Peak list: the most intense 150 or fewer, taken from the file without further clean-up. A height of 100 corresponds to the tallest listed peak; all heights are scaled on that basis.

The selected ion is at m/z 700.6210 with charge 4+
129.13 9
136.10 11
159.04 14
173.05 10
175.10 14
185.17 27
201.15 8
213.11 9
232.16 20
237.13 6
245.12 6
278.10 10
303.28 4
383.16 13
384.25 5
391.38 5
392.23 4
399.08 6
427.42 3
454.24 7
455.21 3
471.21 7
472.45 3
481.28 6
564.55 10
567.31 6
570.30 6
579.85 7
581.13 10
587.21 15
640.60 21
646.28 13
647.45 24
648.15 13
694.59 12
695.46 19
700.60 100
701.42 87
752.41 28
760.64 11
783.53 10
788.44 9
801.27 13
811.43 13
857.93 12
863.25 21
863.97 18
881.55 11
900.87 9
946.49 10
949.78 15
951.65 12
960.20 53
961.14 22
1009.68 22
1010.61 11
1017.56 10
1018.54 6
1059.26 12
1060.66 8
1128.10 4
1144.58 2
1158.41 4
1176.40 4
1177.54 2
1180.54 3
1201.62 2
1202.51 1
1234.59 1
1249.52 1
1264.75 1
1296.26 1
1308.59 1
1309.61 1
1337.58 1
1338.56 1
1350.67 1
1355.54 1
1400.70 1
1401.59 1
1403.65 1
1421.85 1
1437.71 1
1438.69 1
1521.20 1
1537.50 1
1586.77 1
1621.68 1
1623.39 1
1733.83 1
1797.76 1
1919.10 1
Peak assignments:
mz,ion
960.20,y16 2+
752.41,y19 3+
185.17,a2
647.45,y5
1009.68,y17 2+
863.25,y21 3+
640.60,y16 3+
159.04,Imm-W
801.27,y20 3+ or b14-H2O 2+
1059.26,y18 2+
760.64,y6
136.10,Imm-Y
881.55,b7
1017.56,y8
783.53,y12 2+
213.11,b2
900.87,y22 3+
129.13,y1-H2O
1018.54,y8 isotope
399.08,b3
1180.54,y9
1201.62,y20 2+
1234.59,b11
1437.71,y11
Assignment: VIWFHVVPAANKEQYEQLSQREK
Probability correct: 0.99
Other contenders: none found
Calculated mass: 2798.4504 Da
Error: +1.6 ppm
Intensity explained: 36%
Cleavages seen: 13 of 22
Organism: Mus musculus
Observed mass: 2798.455 Da
Order taken from the database: P8-N11, E13-Q14, E16-Q17, S19-K23

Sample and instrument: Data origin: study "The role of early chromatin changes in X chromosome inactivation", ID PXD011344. Species sampled: Mus musculus. Sample conditions: strain: TX1072 female embryonic stem cell line or derived clone; material: embryonic stem cell nuclear extract; extract: anti-FLAG immunoprecipitation, on-bead digest. Cleaved with trypsin. Instrument used: Orbitrap Fusion. Fragmentation used: HCD. Low-resolution MS/MS; allow 0.5 m/z on fragment masses.